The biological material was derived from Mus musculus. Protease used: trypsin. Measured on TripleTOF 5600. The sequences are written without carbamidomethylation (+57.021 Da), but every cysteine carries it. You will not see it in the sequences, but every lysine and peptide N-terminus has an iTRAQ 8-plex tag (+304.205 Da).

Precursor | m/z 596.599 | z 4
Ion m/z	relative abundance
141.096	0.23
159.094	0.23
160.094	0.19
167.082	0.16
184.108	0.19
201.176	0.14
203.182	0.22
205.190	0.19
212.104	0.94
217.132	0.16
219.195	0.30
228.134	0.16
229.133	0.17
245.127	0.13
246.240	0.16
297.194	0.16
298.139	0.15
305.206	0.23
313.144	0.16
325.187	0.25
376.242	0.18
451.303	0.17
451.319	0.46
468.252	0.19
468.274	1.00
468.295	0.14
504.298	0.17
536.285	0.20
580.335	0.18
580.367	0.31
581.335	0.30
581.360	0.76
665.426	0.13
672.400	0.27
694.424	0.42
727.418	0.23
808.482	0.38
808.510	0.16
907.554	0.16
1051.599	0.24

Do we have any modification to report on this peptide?
Modifications to report: none.

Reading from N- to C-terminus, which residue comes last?
That is lysine (K).

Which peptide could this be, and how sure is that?
YILNVTPNLPNLFEK
How sure: 99%

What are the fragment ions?
b1 at 468.27, b2 at 581.36, y1 at 451.32, b4 at 808.48, y2 at 580.37, PNL internal at 325.19, y6 at 1051.60, y3 at 727.42, PNLPN internal at 536.29, b5 at 907.55

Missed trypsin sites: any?
No site was missed.

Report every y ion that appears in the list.
y1, y2, y3 and y6.

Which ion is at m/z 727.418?
You are looking at y3 at m/z 727.418, which corresponds to the last 3 residues (FEK), charge 1+.

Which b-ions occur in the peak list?
b1, b2, b4 and b5.